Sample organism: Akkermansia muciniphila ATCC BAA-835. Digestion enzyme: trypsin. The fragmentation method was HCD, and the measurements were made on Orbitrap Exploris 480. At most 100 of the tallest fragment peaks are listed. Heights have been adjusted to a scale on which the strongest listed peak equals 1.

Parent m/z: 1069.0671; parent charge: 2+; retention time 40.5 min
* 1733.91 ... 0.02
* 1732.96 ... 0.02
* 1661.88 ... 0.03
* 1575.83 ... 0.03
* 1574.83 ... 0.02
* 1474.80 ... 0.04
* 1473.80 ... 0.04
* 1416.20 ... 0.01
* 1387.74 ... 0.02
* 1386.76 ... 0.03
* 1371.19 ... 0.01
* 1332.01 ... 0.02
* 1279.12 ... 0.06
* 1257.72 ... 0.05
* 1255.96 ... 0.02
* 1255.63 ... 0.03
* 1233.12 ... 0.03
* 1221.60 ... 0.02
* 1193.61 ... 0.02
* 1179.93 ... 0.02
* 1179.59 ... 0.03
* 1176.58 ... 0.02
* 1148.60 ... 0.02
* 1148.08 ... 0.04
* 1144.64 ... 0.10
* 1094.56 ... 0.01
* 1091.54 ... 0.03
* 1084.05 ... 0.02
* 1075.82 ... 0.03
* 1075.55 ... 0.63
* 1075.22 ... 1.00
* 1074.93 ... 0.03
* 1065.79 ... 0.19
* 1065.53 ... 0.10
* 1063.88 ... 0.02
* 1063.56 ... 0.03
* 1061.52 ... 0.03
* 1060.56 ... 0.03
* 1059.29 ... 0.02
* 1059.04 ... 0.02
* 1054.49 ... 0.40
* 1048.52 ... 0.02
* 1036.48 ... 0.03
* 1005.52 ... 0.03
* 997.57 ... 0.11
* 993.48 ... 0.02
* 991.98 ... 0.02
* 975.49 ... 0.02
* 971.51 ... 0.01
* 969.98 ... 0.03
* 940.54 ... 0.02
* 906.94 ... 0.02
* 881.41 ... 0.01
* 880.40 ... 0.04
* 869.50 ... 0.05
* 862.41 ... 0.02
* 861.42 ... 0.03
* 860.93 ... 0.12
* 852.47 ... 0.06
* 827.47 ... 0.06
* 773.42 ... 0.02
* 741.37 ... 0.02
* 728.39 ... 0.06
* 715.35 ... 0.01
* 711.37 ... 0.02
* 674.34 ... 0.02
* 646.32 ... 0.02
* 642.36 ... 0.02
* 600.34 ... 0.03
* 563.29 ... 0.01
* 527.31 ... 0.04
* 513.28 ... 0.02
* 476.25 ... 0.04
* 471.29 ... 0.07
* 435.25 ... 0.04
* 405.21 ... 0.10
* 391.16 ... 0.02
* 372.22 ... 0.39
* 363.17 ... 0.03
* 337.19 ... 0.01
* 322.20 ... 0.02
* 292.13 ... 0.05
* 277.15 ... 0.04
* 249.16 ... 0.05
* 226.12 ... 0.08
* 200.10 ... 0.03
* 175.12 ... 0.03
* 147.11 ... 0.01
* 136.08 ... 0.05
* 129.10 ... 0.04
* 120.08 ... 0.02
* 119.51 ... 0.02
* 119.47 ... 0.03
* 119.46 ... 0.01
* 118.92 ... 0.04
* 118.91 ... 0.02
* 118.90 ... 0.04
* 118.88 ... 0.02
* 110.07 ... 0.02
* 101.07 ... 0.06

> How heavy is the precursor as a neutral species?
It is 2136.120 Da, since (m/z − 1.00728) × 2 gives that value.

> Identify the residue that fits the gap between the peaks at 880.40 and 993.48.
Peak-to-peak difference 113.08; matches leucine or isoleucine (L/I), residue mass 113.08.

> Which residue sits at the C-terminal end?
K = lysine.

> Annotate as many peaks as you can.
y1 = 147.11; y3 = 372.22; y4 = 471.29; y5 = 600.34; y6 = 728.39; y7 = 827.47; y8 = 940.54; y9 = 997.57; y10 = 1144.64; y11 = 1257.72; y12 = 1386.76; y13 = 1473.80; y14 = 1574.83; y15 = 1661.88; b2 = 277.15; b3 = 405.21; b4 = 476.25; b5 = 563.29; b8 = 880.40; b9 = 993.48; y1-H2O = 129.10; y6-NH3 = 711.37; b6-H2O = 646.32; b8-H2O = 862.41; b9-H2O = 975.49; a2 = 249.16; prec-NH3++ = 1060.56; int(YQA) = 363.17; Imm-Q = 101.07; Imm-F = 120.08; Imm-Y = 136.08; y13 M+1 = 1474.80; y14 M+1 = 1575.83

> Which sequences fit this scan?
IYQASTSELFGLVQEVPQK, 0.99
Probably co-isolated: QRVENNPTDPQTRFELGQALFDCGNYTEAIPELQRAR/4 at m/z 1070.03, with y1 = 175.12; b4 = 513.28; b6 = 741.37; y7 = 869.50; b9 = 1054.49